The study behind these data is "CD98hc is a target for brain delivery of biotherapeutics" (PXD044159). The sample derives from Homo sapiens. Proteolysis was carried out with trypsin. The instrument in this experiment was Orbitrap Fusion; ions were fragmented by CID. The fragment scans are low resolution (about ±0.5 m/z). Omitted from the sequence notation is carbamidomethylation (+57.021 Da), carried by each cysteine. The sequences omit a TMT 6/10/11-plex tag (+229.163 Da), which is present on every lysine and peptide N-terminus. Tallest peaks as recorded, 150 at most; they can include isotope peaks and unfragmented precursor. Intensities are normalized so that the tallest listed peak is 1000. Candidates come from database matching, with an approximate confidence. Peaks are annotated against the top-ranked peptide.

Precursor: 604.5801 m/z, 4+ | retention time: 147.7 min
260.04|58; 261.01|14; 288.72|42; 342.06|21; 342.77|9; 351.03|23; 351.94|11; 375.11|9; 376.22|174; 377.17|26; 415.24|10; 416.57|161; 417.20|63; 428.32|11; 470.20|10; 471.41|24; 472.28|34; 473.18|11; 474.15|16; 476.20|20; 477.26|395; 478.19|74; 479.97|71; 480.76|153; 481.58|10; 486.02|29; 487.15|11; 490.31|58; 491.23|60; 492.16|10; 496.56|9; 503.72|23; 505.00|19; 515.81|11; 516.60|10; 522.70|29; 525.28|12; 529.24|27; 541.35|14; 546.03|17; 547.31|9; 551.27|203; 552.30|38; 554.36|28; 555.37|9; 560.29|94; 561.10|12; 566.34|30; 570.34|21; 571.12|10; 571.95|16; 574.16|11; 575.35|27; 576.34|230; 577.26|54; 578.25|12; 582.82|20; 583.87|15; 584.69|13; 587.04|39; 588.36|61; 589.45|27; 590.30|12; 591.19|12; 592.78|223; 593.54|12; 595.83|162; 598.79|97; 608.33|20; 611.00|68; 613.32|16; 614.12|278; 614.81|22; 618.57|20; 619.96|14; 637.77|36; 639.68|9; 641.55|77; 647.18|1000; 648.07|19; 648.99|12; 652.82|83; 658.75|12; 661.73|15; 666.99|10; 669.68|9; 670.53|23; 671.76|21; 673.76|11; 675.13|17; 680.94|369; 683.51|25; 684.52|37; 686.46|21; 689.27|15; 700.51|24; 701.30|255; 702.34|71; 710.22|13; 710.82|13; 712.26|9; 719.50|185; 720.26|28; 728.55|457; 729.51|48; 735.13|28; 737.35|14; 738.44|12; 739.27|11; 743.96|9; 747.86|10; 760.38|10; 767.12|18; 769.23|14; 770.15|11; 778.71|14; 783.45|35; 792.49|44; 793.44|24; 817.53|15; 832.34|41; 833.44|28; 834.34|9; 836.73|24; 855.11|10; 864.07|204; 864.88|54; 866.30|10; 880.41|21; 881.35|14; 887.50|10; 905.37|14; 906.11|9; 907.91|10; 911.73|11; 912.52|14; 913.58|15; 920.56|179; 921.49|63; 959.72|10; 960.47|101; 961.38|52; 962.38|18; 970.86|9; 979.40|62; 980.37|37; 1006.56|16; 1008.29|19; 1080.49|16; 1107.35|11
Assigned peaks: 376.22 = y1; 477.26 = y2; 576.34 = y3; 598.79 = y9++; 728.55 = y11++; 792.49 = y12++; 588.36 = b4; 701.30 = b5; 832.34 = b6; 960.47 = b7; 480.76 = b7++; 864.07 = b14++; 920.56 = b15++; 719.50 = y11-H2O++; 560.29 = a4; 377.17 = y1 M+1; 478.19 = y2 M+1; 577.26 = y3 M+1; 589.45 = b4 M+1; 702.34 = b5 M+1; 833.44 = b6 M+1; 961.38 = b7 M+1
Peptide call: DAATIMQPYFTSNGLVTK (99%)
Molecular formula: C103[13C]8H177N23[15N]2O32S
Monoisotopic mass: 2414.2921 Da
Intensity explained: 37%
Bond coverage: 9 of 17
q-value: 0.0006
Protein match: Cytoplasmic dynein 1 heavy chain 1 (DYNC1H1, Q14204)
Residues: 2418-2435
Taxon: Homo sapiens
Stretches of unproven order: D1-T4, P8-Y9, F10-G14